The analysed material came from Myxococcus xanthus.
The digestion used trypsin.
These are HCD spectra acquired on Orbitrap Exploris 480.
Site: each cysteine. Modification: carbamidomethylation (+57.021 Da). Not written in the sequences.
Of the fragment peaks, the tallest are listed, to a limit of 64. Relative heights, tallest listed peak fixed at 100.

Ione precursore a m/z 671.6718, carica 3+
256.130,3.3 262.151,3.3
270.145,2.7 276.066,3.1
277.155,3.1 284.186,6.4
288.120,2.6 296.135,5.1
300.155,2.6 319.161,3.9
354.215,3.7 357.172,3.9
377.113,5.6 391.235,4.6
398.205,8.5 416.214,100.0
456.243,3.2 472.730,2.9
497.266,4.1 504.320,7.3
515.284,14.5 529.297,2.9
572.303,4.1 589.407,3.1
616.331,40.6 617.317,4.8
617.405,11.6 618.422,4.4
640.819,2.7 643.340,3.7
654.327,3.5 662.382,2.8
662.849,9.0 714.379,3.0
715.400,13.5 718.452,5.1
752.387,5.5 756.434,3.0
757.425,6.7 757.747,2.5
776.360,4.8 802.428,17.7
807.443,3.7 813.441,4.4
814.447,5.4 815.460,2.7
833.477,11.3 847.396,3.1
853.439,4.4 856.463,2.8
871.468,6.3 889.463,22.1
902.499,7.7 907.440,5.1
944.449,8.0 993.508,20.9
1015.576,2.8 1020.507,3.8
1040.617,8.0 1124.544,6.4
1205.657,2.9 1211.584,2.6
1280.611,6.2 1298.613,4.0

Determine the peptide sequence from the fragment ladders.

The neutral mass calculated from the precursor m/z 671.6718 and charge 3+ is 2011.994 Da.

y series, read from the C-terminus, beginning at water plus a proton (19.018):
y 319.161: +300.143 = a stretch that the mass alone does not identify
y 416.214: +97.053 = P
y 515.284: +99.070 = V
y 616.331: +101.047 = T
y 715.400: +99.069 = V
y 802.428: +87.028 = S
y 889.463: +87.035 = S
y 1020.507: +131.044 = M
Step from the last y ion to MH+: 992.49 = a stretch that the mass alone does not identify

b series (read from the N-terminus; start 1.007, a proton):
b 391.235: +390.228 = a stretch that the mass alone does not identify
b 504.320: +113.085 = L/I
b 617.405: +113.085 = L/I
b 718.452: +101.047 = T
b 833.477: +115.025 = D
b 993.508: +160.031 = C(+57.02)
b 1124.544: +131.036 = M
b 1211.584: +87.040 = S
b 1298.613: +87.029 = S

These steps get as far as [390.228 Da]LLTDCMSSVTVP[300.143 Da], leaving the gaps open. Mass does not tell L from I, so L stands for either.

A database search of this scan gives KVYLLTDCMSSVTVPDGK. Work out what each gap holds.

390.228 Da is KVY, whose residues add up to 390.227.
300.143 Da is DGK, whose residues add up to 300.143.
Total: 2011.996 Da calculated, 2011.994 Da from the precursor.

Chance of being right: 0.99
Labelled peaks: {"276.066": "DC internal", "277.155": "YL internal", "300.155": "y6-NH3++", "319.161": "y3", "377.113": "TDC internal", "391.235": "b3", "398.205": "y4-H2O", "416.214": "y4", "504.320": "b4", "515.284": "y5", "589.407": "a5", "616.331": "y6", "617.405": "b5", "715.400": "y7", "718.452": "b6", "802.428": "y8", "815.460": "b7-H2O", "833.477": "b7", "889.463": "y9", "993.508": "b8", "1020.507": "y10", "1124.544": "b9", "1211.584": "b10", "1280.611": "b11-H2O", "1298.613": "b11"}